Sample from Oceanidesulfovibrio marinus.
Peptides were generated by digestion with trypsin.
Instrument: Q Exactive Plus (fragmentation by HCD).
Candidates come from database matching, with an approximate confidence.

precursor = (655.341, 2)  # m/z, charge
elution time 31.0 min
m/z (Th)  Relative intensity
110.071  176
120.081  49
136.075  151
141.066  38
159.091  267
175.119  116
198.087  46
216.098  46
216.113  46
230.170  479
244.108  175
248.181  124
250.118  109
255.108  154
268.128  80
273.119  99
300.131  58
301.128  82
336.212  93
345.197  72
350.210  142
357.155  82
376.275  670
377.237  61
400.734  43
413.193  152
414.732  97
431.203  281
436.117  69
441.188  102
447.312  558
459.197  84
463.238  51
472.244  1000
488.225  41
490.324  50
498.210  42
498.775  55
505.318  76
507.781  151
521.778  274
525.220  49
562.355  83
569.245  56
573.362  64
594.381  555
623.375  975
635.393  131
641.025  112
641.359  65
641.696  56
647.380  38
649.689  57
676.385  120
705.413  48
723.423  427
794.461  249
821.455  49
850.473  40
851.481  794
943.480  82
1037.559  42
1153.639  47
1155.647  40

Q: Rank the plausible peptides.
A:
* GGTGWGAEFAK[+229.1629] [99%]

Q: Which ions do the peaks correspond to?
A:
y1: 376.275
y2: 447.312
y3: 594.381
y4: 723.423
y5: 794.461
y6: 851.481
y7: 1037.559
b3: 216.098
b4: 273.119
b5: 459.197
y4-H2O: 705.413
b3-H2O: 198.087
b4-H2O: 255.108
b5-H2O: 441.188
b6-H2O: 498.210
b7-H2O: 569.245
a5: 431.203
internal GW-CO: 216.113
internal GW: 244.108
internal GWG: 301.128
imm(F): 120.081
imm(W): 159.091
tag ion: 230.170